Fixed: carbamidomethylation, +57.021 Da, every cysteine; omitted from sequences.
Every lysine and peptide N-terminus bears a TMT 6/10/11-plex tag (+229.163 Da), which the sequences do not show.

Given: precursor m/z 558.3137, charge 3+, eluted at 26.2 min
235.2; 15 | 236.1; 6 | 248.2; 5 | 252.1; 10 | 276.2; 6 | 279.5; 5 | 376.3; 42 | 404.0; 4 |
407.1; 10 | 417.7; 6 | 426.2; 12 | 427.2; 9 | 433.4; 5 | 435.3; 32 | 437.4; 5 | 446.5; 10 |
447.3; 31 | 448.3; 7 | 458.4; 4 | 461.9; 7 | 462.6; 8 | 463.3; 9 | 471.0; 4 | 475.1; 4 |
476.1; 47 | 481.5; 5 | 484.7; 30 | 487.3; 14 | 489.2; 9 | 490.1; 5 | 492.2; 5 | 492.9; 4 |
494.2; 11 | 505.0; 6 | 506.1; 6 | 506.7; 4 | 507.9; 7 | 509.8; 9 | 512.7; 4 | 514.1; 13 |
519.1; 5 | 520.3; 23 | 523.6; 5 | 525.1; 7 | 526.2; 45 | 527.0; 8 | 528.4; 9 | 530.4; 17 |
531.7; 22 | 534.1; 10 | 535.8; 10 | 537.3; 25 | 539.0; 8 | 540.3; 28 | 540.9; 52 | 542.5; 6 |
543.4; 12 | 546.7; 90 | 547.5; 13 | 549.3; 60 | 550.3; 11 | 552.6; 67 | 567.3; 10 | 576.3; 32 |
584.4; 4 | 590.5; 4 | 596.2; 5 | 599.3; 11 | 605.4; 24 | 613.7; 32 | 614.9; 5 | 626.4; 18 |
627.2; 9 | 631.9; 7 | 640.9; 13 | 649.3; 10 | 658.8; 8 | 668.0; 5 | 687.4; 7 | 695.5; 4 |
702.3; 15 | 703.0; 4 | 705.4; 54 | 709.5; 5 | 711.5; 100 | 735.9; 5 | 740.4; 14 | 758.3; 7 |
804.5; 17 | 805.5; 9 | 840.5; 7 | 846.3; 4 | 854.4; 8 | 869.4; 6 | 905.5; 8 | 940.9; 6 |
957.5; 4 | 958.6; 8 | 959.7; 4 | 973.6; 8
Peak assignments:
376.3	y1
447.3	y2
576.3	y3
705.4	y4
804.5	y5
905.5	y6
869.4	b6
435.3	b6(2+)
484.7	b7(2+)
549.3	b8(2+)
613.7	b9(2+)
649.3	b10(2+)
463.3	b2-H2O
426.2	b6-H2O(2+)
540.3	a3 or b8-H2O(2+)
552.6	precursor-H2O(3+)
448.3	y2 isotope
805.5	y5 isotope
Candidate: NHSTVTVEEAK (prob. 99%)
Modifications: only the fixed ones | Chemical formula: C66[13C]8H123N17[15N]2O24 | Monoisotopic mass: 1671.9197 Da | Precursor mass error: -0.3 ppm | Explained intensity: 33% | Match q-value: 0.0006 | Protein: Tripartite motif-containing protein 29 (TRIM29, Q14134) | Residues: 254-264 | Measured neutral mass: 1671.919 Da

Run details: Species: Homo sapiens. The sample: fraction: 18. enzyme=trypsin. Fragment spectra were generated by CID and measured on Orbitrap Fusion Lumos. Expect fragment mass errors of up to 0.5 m/z.